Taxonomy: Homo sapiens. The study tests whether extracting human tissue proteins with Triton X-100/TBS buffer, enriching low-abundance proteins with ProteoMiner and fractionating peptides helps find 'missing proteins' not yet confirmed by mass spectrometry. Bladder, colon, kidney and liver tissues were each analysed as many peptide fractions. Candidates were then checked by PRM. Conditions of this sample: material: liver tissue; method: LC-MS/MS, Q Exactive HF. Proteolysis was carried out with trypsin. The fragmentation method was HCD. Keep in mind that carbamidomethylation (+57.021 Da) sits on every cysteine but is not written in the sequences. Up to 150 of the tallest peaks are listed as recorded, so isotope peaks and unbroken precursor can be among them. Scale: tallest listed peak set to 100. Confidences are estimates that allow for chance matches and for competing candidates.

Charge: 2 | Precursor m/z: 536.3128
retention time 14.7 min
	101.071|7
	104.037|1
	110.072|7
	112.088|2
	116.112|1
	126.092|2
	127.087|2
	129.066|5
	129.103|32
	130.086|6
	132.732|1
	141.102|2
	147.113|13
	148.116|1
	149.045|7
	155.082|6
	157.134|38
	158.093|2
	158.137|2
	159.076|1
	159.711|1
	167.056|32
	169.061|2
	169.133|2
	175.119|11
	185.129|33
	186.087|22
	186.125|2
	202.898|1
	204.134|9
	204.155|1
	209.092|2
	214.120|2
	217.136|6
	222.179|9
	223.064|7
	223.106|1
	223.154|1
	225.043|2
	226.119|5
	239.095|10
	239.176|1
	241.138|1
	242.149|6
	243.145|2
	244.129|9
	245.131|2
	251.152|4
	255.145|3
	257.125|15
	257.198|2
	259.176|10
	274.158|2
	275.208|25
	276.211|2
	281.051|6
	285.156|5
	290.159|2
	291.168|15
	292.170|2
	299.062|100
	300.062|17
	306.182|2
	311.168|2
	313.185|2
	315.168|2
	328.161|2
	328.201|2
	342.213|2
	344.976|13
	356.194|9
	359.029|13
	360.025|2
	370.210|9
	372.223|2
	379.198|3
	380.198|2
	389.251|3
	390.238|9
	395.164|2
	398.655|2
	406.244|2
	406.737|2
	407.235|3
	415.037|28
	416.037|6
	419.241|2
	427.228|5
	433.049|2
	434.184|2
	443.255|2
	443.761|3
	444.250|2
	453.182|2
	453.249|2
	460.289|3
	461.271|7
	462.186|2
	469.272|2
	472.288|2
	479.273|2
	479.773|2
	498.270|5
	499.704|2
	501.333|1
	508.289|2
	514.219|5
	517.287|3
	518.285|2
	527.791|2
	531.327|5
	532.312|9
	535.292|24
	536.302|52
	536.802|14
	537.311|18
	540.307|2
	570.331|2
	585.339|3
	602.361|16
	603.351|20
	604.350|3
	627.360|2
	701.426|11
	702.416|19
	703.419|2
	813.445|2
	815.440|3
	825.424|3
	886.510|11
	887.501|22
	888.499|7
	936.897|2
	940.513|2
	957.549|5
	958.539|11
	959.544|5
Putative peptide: IAGQVAAAN[Deamidated]KK
Reliability: 99%
Calculated mass: 1070.6084 Da | Share of listed intensity explained: 35% | Bond coverage: 10 of 10 | Species: Homo sapiens | Neutral mass: 1070.611 Da | Residues the ladder does not order: none
Peak assignments:
- Imm-Q, 101.071
- y1-H2O, 129.103
- y1-NH3, 130.086
- y1, 147.113
- y1 isotope, 148.116
- a2, 157.134
- a2 isotope, 158.137
- b2, 185.129
- int AAA, 214.120
- b3, 242.149
- int AGQ, 257.125
- y2-H2O, 257.198
- y2, 275.208
- y2 isotope, 276.211
- int GQV, 285.156
- int VAAA, 313.185
- int AN[Deamidated]K, 315.168
- a4, 342.213
- int AGQV, 356.194
- b4, 370.210
- y3-H2O, 372.223
- y3, 390.238
- y8-NH3 2+, 407.235
- y9 2+, 444.250
- y4, 461.271
- b5, 469.272
- y10 2+, 479.773
- parent-NH3 2+, 527.791
- y5, 532.312
- b6, 540.307
- y6, 603.351
- y6 isotope, 604.350
- y7, 702.416
- y7 isotope, 703.419
- y8-NH3, 813.445
- y9, 887.501
- y9 isotope, 888.499
- y10, 958.539
- y10 isotope, 959.544